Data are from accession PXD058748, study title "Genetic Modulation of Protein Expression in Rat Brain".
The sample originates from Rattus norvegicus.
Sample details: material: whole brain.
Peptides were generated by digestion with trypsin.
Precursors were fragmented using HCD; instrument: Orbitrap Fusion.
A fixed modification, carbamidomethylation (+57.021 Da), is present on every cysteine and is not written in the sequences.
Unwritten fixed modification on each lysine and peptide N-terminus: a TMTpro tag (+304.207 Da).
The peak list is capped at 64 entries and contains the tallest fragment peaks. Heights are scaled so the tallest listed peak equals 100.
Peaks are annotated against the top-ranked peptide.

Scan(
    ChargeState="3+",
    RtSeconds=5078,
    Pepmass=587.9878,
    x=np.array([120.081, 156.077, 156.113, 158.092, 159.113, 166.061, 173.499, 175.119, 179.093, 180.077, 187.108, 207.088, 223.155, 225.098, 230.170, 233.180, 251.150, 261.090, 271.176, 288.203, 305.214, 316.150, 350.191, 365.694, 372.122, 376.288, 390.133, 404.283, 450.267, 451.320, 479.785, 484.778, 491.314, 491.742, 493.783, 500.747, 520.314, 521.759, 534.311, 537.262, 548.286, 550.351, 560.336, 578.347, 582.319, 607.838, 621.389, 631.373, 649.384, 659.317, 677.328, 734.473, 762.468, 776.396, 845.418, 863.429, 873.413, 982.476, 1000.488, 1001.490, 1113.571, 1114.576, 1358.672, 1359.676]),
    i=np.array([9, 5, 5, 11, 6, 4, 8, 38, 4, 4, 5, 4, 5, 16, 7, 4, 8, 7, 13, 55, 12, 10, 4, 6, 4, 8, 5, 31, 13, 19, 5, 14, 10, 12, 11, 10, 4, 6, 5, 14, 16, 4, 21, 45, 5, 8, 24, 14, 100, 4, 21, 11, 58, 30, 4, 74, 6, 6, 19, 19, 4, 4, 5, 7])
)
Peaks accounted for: 175.119 [y1], 288.203 [y2], 548.286 [y4], 677.328 [y5], 776.396 [y6], 863.429 [y7], 1000.488 [y8], 500.747 [y8++], 1113.571 [y9], 1358.672 [y12], 404.283 [b1], 491.314 [b2], 578.347 [b3], 649.384 [b4], 762.468 [b5], 450.267 [b6++], 493.783 [b7++], 607.838 [b9++], 158.092 [y1-NH3], 271.176 [y2-NH3], 659.317 [y5-H2O], 845.418 [y7-H2O], 982.476 [y8-H2O], 491.742 [y8-H2O++], 560.336 [b3-H2O], 631.373 [b4-H2O], 484.778 [b7-H2O++], 534.311 [b8-H2O++], 376.288 [a1], 550.351 [a3], 621.389 [a4], 734.473 [a5], 159.113 [int(SV-CO)], 187.108 [int(SV)], 207.088 [int(HS-H2O)], 223.155 [int(LH-CO)], 225.098 [int(HS)], 251.150 [int(LH)], 261.090 [int(EM)], 316.150 [int(SVE)], 372.122 [int(EME-H2O)], 390.133 [int(EME)], 305.214 [intact tag], 1001.490 [y8 13C], 1114.576 [y9 13C], 1359.676 [y12 13C]
Suggested sequence: VSSALHSVEMELR (99%)
Theoretical neutral mass: 1760.9416 Da; Explained intensity: 87%; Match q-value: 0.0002; Measured neutral mass: 1760.942 Da; Order taken from the database: M10-E11